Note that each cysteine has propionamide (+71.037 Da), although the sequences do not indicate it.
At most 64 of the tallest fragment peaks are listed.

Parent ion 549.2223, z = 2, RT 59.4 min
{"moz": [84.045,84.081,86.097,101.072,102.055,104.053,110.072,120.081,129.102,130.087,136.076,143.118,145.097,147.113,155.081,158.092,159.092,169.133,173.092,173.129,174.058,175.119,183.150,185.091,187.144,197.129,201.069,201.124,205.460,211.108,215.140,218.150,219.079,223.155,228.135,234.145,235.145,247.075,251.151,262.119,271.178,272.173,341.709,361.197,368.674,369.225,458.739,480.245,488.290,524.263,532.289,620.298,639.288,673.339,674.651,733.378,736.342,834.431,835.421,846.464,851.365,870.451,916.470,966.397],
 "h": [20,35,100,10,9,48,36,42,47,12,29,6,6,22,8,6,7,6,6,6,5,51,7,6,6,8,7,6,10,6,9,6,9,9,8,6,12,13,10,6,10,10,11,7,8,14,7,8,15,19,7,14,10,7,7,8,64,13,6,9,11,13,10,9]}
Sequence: MDDPDYWR (confidence 0.99)
Mods: none
Molecular formula: C48H64N12O16S
Calculated mass: 1096.4284 Da
Share of listed intensity explained: 31%
Species: Homo sapiens
Order taken from the database: none
Peaks accounted for:
- 736.342: y5
- 175.119: y1
- 104.053: immonium M
- 136.076: immonium Y
- 524.263: y3
- 247.075: b2
- 851.365: y6
- 639.288: y4
- 966.397: y7
- 219.079: a2
- 368.674: y5++
- 361.197: y2
- 159.092: immonium W
- 158.092: y1-NH3

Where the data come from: Taxonomy: Homo sapiens. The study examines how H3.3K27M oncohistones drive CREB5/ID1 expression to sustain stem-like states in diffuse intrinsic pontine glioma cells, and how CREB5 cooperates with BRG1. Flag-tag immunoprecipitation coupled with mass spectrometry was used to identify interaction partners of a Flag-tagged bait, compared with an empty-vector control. Whole-cell lysates of DIPG cells immunoprecipitated with anti-Flag affinity gel, eluates run on SDS-PAGE, Coomassie-stained bands excised, in-gel digested and analysed by LC-MS/MS on a Q Exactive HF; database search against human UniProt at 1% FDR. The proteins had been digested by trypsin. For these measurements the instrument was Q Exactive HF and fragmentation was done by HCD.